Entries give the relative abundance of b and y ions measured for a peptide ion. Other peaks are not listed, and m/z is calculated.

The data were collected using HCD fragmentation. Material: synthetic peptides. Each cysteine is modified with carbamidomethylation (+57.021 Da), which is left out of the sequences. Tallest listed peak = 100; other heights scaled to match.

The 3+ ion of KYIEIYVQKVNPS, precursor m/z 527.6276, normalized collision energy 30
106.050	6	y1
203.103	100	y2
292.166	4	b2
317.146	8	y3
336.687	3	y6^2+
386.222	8	y7^2+
405.250	10	b3
416.214	2	y4
519.287	12	b8^2+
534.292	28	b4
544.309	22	y5
632.869	6	b10^2+
645.359	2	y11^2+
647.376	76	b5
672.367	52	y6
689.890	20	b11^2+
771.436	21	y7
810.440	54	b6
909.508	9	b7
934.499	4	y8
1037.567	6	b8

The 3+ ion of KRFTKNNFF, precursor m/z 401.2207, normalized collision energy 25
166.086	100	y1
285.203	2	b2
313.155	9	y2
335.171	7	y5^2+
388.232	4	b6^2+
445.254	26	b7^2+
459.229	1	y7^2+
518.788	83	b8^2+
533.319	4	b4
537.280	4	y8^2+
661.414	2	b5
669.336	1	y5
775.457	2	b6

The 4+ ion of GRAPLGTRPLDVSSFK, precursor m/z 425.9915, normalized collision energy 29
147.113	13	y1
191.614	5	b4^2+
214.130	8	b2
234.626	3	y4^2+
284.160	1	y5^2+
285.167	68	b3
294.181	12	y2
381.213	13	y3
382.220	10	b4
405.241	4	b8^2+
468.245	35	y4
495.304	3	b5
510.309	5	b10^2+
552.325	1	b6
567.314	11	y5
567.823	100	b11^2+
575.317	9	y10^2+
603.828	92	y11^2+
617.357	8	b12^2+
660.370	7	y12^2+
660.873	4	b13^2+
682.341	2	y6
892.477	3	y8

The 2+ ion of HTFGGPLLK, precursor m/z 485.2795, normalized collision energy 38
147.113	76	y1
239.114	52	b2
260.197	34	y2
299.143	2	b6^2+
373.281	3	y3
386.182	3	b3
443.204	5	b4
470.334	14	y4
500.225	100	b5
527.355	7	y5
584.377	17	y6
597.278	6	b6
710.362	26	b7
731.445	21	y7
823.446	2	b8
832.493	20	y8

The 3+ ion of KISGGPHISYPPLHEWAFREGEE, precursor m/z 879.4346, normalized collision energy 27
439.248	8	b9^2+
569.306	17	b11^2+
617.833	8	b12^2+
645.281	58	y10^2+
674.375	8	b13^2+
742.904	33	b14^2+
750.349	8	y12^2+
766.337	17	y6
790.457	17	b8
798.876	100	y13^2+
807.425	42	b15^2+
837.374	33	y7
877.489	8	b9
880.407	8	y14^2+
923.923	17	y15^2+
935.984	8	b17^2+
1023.453	58	y8
1040.552	33	b10
1152.496	42	y9
1198.059	33	y21^2+
1289.555	8	y10
1347.742	17	b13

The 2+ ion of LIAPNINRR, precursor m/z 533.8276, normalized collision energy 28
175.119	51	y1
227.175	71	b2
298.213	20	b3
331.220	5	y2
385.225	89	y6^2+
420.744	100	y7^2+
477.286	22	y8^2+
672.390	6	y5
769.443	48	y6
840.480	32	y7
892.536	18	b8

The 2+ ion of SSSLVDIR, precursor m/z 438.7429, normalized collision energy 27
175.071	36	b2
175.119	7	y1
251.653	3	y4^2+
262.103	9	b3
288.203	100	y2
308.195	3	y5^2+
351.711	2	y6^2+
375.187	4	b4
395.227	1	y7^2+
403.230	39	y3
502.298	87	y4
615.382	41	y5
702.414	95	y6
789.446	8	y7

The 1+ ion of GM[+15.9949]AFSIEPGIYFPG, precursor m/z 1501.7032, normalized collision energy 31
173.092	29	y2
205.064	14	b2
276.101	38	b3
320.160	22	y3
423.170	19	b4
510.202	11	b5
623.286	13	b6
750.382	100	y7
752.328	16	b7
1019.487	24	b10
1182.550	19	b11
1329.618	13	b12

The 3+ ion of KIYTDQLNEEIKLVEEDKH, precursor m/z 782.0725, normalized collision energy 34
156.077	100	y1
242.186	9	b2
284.172	11	y2
399.199	4	y3
405.250	4	b3
499.269	3	y8^2+
506.297	1	b4
528.241	4	y4
553.280	2	b9^2+
621.324	5	b5
657.284	9	y5
741.875	1	y12^2+
749.383	3	b6
756.352	8	y6
794.933	2	b13^2+
798.417	2	y13^2+
862.467	5	b7
869.436	9	y7
919.960	2	y15^2+
970.484	3	y16^2+
976.510	2	b8
997.531	6	y8
1052.016	5	y17^2+
1095.070	1	b18^2+
1105.552	2	b9
1108.558	1	y18^2+
1110.615	3	y9
1234.595	4	b10
1239.658	1	y10
1347.679	3	b11

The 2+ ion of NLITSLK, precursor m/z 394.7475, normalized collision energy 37
147.113	77	y1
228.134	18	b2
260.197	53	y2
341.218	4	b3
347.229	61	y3
448.277	100	y4
561.361	46	y5
674.445	3	y6

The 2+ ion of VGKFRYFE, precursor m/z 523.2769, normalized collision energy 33
148.060	14	y1
157.097	7	b2
285.192	2	b3
294.684	2	b5^2+
295.129	9	y2
376.216	4	b6^2+
432.261	4	b4
445.232	25	y6^2+
449.750	5	b7^2+
458.192	1	y3
473.743	60	y7^2+
588.362	6	b5
614.293	22	y4
751.425	5	b6
761.362	100	y5
889.457	20	y6
898.493	5	b7
946.478	77	y7

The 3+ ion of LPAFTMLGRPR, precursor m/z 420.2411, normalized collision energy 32
175.119	10	y1
211.144	5	b2
272.172	6	y2
299.693	1	y5^2+
365.213	4	y6^2+
415.737	19	y7^2+
429.250	3	b4
485.294	5	y4
489.271	57	y8^2+
524.790	100	y9^2+
573.316	39	y10^2+
598.378	4	y5
729.419	4	y6
830.466	4	y7
977.535	1	y8
1048.572	1	y9

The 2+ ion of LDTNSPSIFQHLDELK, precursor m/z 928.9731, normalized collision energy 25
147.113	20	y1
229.118	10	b2
260.197	30	y2
444.209	10	b4
504.266	20	y4
531.241	40	b5
617.350	20	y5
663.856	30	y11^2+
707.372	20	y12^2+
754.409	20	y6
764.394	20	y13^2+
814.918	80	y14^2+
882.468	10	y7
1029.536	40	y8
1326.705	100	y11
1413.737	20	y12

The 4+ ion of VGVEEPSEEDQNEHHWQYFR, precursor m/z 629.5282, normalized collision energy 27
157.097	19	b2
175.119	1	y1
256.166	7	b3
385.208	4	b4
468.727	2	y6^2+
482.222	1	y10^3+
485.251	2	y3
514.251	6	b5
520.564	1	y11^3+
537.257	3	y7^2+
601.778	2	y8^2+
611.304	1	b6
613.309	2	y4
635.603	2	y14^3+
658.800	5	y9^2+
667.954	100	y15^3+
698.336	1	b7
710.968	7	y16^3+
722.829	6	y10^2+
753.982	7	y17^3+
780.342	13	y11^2+
787.005	3	y18^3+
799.389	3	y5
806.012	6	y19^3+
827.378	1	b8
844.864	15	y12^2+
909.385	8	y13^2+
936.448	2	y6
952.901	11	y14^2+
1001.427	54	y15^2+
1065.949	7	y16^2+
1130.470	6	y17^2+